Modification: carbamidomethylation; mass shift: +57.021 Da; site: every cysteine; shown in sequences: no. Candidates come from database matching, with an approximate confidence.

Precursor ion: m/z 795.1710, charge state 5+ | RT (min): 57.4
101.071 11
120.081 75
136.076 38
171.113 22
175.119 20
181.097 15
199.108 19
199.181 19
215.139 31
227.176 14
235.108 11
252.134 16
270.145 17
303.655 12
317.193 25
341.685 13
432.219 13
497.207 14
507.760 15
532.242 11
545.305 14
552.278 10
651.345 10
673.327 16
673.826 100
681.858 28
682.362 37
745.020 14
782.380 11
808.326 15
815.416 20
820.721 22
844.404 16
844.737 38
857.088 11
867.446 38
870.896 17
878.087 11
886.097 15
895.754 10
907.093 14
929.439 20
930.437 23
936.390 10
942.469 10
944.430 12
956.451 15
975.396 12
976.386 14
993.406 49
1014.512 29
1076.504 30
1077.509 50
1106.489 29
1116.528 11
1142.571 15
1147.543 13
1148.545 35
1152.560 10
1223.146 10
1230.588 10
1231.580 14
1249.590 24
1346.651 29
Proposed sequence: QDHTYYQGLFSTADLDSM[+15.9949]LRNEEVQFGQHLDAAR
Est. probability: 0.99
Chemical formula: C171H255N49O59S
Theoretical neutral mass: 3970.8180 Da
Mass error: +0.1 ppm
Bonds covered: 18 of 33
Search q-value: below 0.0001
Organism: Homo sapiens
Marked peaks: 120.081 -> imm F; 993.406 -> b8; 136.076 -> imm Y; 867.446 -> y8; 844.737 -> y22+++ isotope; 682.362 -> y6; 1106.489 -> b9; 1014.512 -> y9; 317.193 -> y3; 171.113 -> int GL; 820.721 -> y21+++; 175.119 -> y1; 870.896 -> b15++; 844.404 -> y22+++; 507.760 -> y9++; 808.326 -> b6; 1142.571 -> y10; 497.207 -> b8++; 976.386 -> b8-NH3; 907.093 -> y24+++; 545.305 -> y5; 341.685 -> y6++; 432.219 -> y4; 975.396 -> b8-H2O; 782.380 -> y20+++; 235.108 -> int FS; 1116.528 -> y19++; 878.087 -> y23+++; 101.071 -> a1; 936.390 -> b7; 1230.588 -> y21++
Apparently also in the isolation window: ELPTAFDYVEFTR [z=2] - 552.278 -> y4; 651.345 -> y5; 929.439 -> y7; 1076.504 -> y8; 1147.543 -> y9

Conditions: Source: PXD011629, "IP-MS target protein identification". Sample conditions: material: SDS-PAGE gel band of immunoprecipitate; treatment: immunoprecipitation with monoclonal antibody; extract: antibody pull-down, in-gel digest. The digest was prepared with trypsin. Fragmentation method: HCD.